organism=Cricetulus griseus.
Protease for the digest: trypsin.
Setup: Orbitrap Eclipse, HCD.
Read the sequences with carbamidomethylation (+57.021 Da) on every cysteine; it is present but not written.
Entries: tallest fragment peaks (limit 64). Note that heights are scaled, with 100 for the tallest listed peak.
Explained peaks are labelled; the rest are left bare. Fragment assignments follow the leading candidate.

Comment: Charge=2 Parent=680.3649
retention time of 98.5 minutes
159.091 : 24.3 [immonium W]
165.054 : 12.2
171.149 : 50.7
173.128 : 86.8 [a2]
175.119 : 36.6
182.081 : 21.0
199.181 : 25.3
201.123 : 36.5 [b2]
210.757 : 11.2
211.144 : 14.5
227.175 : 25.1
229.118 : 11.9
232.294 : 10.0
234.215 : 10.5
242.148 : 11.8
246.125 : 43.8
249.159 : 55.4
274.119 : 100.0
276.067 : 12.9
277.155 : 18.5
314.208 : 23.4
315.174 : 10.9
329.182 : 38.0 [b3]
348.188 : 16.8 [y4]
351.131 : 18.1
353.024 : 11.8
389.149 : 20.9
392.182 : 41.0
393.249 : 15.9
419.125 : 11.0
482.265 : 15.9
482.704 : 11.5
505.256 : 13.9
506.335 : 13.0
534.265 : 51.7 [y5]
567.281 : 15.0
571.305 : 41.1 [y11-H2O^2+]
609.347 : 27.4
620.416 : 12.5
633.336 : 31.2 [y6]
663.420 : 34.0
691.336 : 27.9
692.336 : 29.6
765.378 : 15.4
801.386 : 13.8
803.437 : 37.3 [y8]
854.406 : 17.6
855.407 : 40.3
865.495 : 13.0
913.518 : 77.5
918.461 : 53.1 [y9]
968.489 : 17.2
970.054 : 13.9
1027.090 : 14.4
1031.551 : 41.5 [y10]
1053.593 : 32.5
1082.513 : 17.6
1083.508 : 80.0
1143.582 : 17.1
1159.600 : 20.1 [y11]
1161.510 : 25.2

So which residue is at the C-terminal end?
K (lysine).

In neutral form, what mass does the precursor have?
The expression (m/z − 1.00728) × 2 evaluates to 1358.715 Da.

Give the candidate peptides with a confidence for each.
  SIQLDGLVWGGSK, firm, 99%